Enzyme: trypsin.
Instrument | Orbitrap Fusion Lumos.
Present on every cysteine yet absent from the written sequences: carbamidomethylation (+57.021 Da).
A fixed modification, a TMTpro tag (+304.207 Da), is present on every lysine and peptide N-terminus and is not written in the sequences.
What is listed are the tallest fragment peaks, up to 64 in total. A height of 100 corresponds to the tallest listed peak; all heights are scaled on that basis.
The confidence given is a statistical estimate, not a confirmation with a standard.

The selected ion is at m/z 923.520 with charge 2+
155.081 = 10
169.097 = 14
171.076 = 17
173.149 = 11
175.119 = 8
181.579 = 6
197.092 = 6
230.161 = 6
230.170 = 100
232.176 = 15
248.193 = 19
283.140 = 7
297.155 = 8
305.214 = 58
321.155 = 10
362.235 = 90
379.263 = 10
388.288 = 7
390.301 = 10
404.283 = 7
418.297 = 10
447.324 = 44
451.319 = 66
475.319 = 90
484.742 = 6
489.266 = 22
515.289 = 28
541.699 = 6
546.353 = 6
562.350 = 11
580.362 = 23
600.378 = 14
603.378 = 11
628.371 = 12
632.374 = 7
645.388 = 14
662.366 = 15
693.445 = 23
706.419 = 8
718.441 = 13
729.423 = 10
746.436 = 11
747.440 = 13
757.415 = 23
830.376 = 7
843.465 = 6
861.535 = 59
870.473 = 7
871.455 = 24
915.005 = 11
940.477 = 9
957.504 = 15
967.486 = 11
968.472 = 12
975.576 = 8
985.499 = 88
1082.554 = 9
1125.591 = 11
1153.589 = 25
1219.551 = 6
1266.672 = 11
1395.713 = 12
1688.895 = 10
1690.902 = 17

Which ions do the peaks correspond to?
451.319 [y_1 +K], 580.362 [y_2 +E], 693.445 [y_3 +L], 861.535 [y_5 +PA], 975.576 [y_6 +N], 362.235 [b_1 +G], 515.289 [b_2 +H(ox)], 628.371 [b_3 +L], 757.415 [b_4 +E], 871.455 [b_5 +N], 985.499 [b_6 +N], 1082.554 [b_7 +P], 1153.589 [b_8 +A], 1266.672 [b_9 +L], 1395.713 [b_10 +E], 562.350 [y_2-H2O], 967.486 [b_6-H2O], 968.472 [b_6-NH3], 484.742 [b_6-NH3^2], 600.378 [a_3], 729.423 [a_4], 843.465 [a_5], 957.504 [a_6], 1125.591 [a_8], 915.005 [parent-NH3^2], 169.097 [int. PA], 283.140 [int. NPA], 305.214 [tag ion]

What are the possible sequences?
GH(ox)LENNPALEK (probable)

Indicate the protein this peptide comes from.
Large ribosomal subunit protein uL10 (Rplp0, P14869), residues 67 to 77.

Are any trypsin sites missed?
Count: 0.

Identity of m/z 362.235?
The m/z 362.235 peak is b_1, meaning the first residue (G), charge 1+.

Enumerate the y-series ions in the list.
y1, y2, y3, y5 and y6.